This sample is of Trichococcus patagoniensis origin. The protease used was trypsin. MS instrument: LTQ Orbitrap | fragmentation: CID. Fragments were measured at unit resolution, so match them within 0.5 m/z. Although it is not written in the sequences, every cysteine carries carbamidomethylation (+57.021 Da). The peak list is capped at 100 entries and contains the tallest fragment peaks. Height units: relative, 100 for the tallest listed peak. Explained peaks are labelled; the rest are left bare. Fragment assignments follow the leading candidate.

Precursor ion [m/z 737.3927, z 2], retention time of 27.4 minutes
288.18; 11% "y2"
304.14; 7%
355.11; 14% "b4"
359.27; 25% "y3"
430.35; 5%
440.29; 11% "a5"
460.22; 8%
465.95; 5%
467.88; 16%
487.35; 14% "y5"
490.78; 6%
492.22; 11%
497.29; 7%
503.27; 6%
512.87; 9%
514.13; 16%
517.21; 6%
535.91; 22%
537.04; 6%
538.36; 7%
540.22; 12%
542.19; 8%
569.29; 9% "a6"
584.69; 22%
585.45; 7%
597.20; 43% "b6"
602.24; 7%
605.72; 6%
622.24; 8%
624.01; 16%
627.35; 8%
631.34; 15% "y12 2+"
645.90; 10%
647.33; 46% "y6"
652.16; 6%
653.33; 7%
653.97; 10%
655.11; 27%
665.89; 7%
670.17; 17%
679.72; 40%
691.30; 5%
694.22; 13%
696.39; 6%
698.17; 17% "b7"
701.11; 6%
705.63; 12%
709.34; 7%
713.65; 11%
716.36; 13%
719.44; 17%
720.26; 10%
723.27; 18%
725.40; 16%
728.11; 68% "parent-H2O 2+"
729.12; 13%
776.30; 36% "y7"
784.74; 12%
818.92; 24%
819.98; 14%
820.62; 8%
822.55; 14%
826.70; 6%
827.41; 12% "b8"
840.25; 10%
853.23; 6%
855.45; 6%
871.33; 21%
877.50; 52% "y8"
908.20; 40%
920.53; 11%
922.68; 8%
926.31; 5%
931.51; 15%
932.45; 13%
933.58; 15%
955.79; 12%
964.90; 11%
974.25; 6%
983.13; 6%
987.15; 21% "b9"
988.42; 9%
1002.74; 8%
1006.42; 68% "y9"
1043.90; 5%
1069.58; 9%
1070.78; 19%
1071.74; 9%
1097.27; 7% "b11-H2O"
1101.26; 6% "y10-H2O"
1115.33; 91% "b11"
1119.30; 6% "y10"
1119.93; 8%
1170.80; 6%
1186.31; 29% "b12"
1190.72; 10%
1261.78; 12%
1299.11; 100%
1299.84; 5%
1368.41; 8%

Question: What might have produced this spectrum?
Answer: {"LVAALETECGAAIR": 0.99}

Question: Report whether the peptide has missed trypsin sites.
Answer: None present.

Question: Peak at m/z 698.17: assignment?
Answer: Assignment for m/z 698.17: b7, i.e. the first 7 residues (LVAALET), charge 1+.

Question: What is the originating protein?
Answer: Phenylalanine--tRNA ligase beta subunit (pheT, A0A2T5IKM8), residues 791 to 804.